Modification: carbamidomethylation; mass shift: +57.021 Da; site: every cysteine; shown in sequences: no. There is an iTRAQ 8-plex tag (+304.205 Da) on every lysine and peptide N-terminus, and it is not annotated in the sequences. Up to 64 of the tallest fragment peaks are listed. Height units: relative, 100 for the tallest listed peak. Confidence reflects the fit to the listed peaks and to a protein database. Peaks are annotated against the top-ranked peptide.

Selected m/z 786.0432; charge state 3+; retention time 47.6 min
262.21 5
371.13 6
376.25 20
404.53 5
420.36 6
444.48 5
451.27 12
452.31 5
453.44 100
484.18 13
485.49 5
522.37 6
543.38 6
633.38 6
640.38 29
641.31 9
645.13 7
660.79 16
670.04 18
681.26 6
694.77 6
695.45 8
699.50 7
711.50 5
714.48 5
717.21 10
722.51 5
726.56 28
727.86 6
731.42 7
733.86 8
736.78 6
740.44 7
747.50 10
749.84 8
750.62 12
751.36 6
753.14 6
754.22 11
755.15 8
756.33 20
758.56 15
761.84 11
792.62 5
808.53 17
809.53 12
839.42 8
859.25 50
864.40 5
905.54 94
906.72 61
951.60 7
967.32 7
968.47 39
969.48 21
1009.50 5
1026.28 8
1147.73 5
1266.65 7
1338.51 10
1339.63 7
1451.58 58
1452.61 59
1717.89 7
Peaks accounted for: 262.21 is y2+, 543.38 is y5+, 640.38 is y6+, 711.50 is y7+, 808.53 is y8+, 905.54 is y9+, 453.44 is y9++, 1147.73 is y11+, 694.77 is y14++, 420.36 is b1+, 740.44 is b3+, 839.42 is b4+, 968.47 is b5+, 1338.51 is b9+, 670.04 is b9++, 1451.58 is b10+, 726.56 is b10++, 859.25 is b13++, 750.62 is y15-H2O++, 660.79 is b9-H2O++, 641.31 is y6+ isotope, 906.72 is y9+ isotope, 969.48 is b5+ isotope, 1339.63 is b9+ isotope, 1452.61 is b10+ isotope
Suggested sequence: DCCVEPGSELPPAPPPSSR (confidence 99%)
Mods: only the fixed ones | Elemental formula: C92[13C]7H158N27[15N]O34S2 | Calculated monoisotopic mass: 2355.1142 Da | Mass error: -2.7 ppm | Explained intensity: 68% | Cleavages seen: 12 of 18 | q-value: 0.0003 | Order not shown by the fragments: P6-S8, P15-S17, S18-R19

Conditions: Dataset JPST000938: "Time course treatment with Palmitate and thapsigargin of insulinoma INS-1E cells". The sample was prepared from Rattus rattus. Conditions of this sample: material: INS-1E insulinoma cells; strain: INS-1E. Proteins were cut into peptides with trypsin. Spectra were acquired by CID fragmentation; the instrument was LTQ Orbitrap Velos. Fragment m/z values are accurate only to about 0.5.